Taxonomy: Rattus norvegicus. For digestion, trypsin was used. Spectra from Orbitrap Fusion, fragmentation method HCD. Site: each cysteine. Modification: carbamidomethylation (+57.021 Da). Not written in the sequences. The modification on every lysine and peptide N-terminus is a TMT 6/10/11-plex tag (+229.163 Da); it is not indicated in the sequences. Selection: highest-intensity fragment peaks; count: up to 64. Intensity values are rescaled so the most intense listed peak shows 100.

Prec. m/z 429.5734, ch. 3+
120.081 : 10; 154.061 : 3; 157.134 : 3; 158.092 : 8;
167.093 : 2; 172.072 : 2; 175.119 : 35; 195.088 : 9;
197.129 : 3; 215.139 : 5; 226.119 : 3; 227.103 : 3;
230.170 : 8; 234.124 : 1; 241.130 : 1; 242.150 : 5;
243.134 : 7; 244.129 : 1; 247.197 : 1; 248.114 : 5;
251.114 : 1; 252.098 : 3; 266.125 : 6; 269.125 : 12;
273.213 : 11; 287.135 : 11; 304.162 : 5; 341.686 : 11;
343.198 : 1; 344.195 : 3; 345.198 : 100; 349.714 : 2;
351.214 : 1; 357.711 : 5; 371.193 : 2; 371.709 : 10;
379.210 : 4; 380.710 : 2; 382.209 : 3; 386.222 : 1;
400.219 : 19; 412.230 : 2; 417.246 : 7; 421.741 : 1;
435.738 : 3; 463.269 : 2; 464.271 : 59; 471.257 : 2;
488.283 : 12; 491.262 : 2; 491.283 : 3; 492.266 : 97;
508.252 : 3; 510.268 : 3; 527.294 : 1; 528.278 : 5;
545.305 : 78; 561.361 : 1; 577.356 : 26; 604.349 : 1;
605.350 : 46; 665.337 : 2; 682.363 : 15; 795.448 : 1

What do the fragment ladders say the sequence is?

Precursor at m/z 429.5734 and 3+, hence neutral mass 1285.698 Da.

Beginning at water plus a proton (19.018), read the y ions from the C-terminus:
y1 175.119: +156.101 = R
y2 304.162: +129.043 = E
y3 417.246: +113.084 = L/I
y4 488.283: +71.037 = A
y5 545.305: +57.022 = G
y6 682.363: +137.058 = H
y7 795.448: +113.085 = L/I
Last y ion to MH+: 491.26 = maybe D + F, or M + M, after taking off the terminal +229.16; order not shown

Start at 1.007 (a proton) and follow the b series from the N-terminus:
b1 345.198: +344.191 = D with the terminal +229.16
b2 492.266: +147.068 = F
b3 605.350: +113.084 = L/I

DFLHGALER, calculated mass 1285.698 Da, is the peptide that was matched. Caveat: nothing in these steps tells L from I.

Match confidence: near certain
Labelled peaks: b1+ 345.198, b2+ 492.266, y5+ 545.305, a2+ 464.271, b3+ 605.350, y1+ 175.119, a3+ 577.356, b5++ 400.219, y6+ 682.363, y4+ 488.283, y2-NH3+ 287.135, y6++ 341.686, Imm-F 120.081, b4++ 371.709, internal HG 195.088, tag ion 230.170, y1-NH3+ 158.092, internal LE 243.134, y3+ 417.246, internal HGA 266.125, internal LE-CO 215.139, internal GAL 242.150, y5-NH3+ 528.278, y2+ 304.162, internal LHGA 379.210, b6++ 435.738, internal HG-CO 167.093, internal GALE 371.193, y6-NH3+ 665.337, y4-NH3+ 471.257, y7+ 795.448, y5-H2O+ 527.294